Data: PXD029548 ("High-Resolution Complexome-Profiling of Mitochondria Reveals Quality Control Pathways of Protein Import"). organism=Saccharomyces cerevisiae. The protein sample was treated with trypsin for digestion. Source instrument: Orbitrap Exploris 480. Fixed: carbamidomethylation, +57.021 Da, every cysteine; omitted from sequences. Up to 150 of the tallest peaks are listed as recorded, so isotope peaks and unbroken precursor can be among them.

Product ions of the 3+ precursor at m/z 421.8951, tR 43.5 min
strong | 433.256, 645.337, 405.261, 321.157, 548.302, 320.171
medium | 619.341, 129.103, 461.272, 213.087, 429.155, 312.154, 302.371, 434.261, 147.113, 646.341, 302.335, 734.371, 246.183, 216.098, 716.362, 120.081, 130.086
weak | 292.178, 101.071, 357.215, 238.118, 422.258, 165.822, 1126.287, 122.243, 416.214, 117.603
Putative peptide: RYLPDASSQVK 0.99
Elemental formula: C55H90N16O18
Calculated mass: 1262.6619 Da
Cleavages seen: 8 of 10
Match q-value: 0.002
Source protein: Non-selective voltage-gated ion channel 1 (POR1, P04840)
Residues: 224-234
Organism: Saccharomyces cerevisiae
Neutral mass: 1262.663 Da
Specificity: one end was not made by the enzyme
Fragment annotation: y(1) (147.11), y(2) (246.18), y(4) (461.27), y(5) (548.30), y(6) (619.34), y(7) (734.37), y(8)^2 (416.21), b(2) (320.17), b(3) (433.26), b(5) (645.34), y(1)-H2O (129.10), y(1)-NH3 (130.09), y(3)-NH3 (357.22), a(2) (292.18), a(3) (405.26), int. PD (213.09), int. SQ (216.10), imm. Q (101.07), b(3) 13C (434.26), b(5) 13C (646.34)